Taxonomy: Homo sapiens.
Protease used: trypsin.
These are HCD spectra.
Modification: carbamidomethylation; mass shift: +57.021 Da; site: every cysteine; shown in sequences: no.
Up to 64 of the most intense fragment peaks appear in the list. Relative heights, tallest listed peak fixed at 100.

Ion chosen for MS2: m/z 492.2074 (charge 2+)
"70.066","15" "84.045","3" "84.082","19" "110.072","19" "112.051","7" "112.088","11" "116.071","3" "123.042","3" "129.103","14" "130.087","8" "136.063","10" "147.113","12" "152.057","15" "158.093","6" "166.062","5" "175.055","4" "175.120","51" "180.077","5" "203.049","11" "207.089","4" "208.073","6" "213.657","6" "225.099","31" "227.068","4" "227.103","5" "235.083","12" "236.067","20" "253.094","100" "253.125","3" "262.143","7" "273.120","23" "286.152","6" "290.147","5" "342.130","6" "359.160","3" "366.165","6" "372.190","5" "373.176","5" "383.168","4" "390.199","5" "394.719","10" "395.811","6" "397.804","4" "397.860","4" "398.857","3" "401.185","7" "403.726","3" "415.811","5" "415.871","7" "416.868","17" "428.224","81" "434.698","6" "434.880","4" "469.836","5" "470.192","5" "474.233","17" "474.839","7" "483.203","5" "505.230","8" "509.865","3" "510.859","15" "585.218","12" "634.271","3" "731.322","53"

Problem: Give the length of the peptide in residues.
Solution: Its length is 8 residues.

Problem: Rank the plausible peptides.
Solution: DHPEDQDK
ID confidence: confident, 99%
Lower-ranked matches: none

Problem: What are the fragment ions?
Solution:
| m/z | ion |
|---|---|
| 70.07 | imm P |
| 84.05 | imm E-H2O |
| 84.08 | imm K-NH3 |
| 110.07 | imm H |
| 129.10 | y1-H2O |
| 130.09 | y1-NH3 |
| 147.11 | y1 |
| 225.10 | a2 |
| 235.08 | b2-H2O |
| 253.09 | b2 |
| 262.14 | y2 |
| 342.13 | internal PED |
| 366.17 | y6²⁺ |
| 372.19 | y3-H2O |
| 373.18 | y3-NH3 |
| 390.20 | y3 |
| 434.70 | y7²⁺ |
| 470.19 | internal PEDQ |
| 483.20 | p-H2O²⁺ |
| 505.23 | y4 |
| 585.22 | internal PEDQD |
| 634.27 | y5 |
| 731.32 | y6 |

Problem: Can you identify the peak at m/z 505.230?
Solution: The peak at m/z 505.230 is the ion y4, which here means the last 4 residues (DQDK), charge 1+.